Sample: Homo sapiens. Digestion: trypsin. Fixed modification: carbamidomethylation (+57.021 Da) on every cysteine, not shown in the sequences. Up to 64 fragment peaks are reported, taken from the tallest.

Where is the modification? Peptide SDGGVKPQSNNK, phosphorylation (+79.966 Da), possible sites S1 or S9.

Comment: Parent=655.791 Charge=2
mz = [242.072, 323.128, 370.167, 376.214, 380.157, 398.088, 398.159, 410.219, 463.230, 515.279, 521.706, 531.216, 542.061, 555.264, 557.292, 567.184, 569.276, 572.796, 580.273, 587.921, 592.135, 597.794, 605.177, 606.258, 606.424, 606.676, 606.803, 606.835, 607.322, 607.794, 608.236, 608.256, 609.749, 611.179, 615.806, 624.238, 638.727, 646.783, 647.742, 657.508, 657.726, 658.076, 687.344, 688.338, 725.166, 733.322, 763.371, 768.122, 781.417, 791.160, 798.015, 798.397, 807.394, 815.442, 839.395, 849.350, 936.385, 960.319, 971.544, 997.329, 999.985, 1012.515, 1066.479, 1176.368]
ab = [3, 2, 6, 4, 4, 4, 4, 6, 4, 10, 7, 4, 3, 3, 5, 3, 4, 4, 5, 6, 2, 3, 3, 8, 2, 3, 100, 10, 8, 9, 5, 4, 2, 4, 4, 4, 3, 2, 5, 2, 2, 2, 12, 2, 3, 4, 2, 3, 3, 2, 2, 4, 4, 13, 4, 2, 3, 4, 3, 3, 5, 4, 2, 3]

S1 is the site: S(ph)DGGVKPQSNNK. The observation of b6+ at 624.238, y6+ at 687.344 and y7+ at 815.442 is consistent with S1 and inconsistent with S9.

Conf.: 0.99
Peaks accounted for: y6+ = 687.344; y7+ = 815.442; y9+ = 971.544; b6+ = 624.238; b8+ = 849.350; b9+ = 936.385; b11-H3PO4+ = 1066.479; precursor-H3PO4++ = 606.803; precursor-H2O++ = 646.783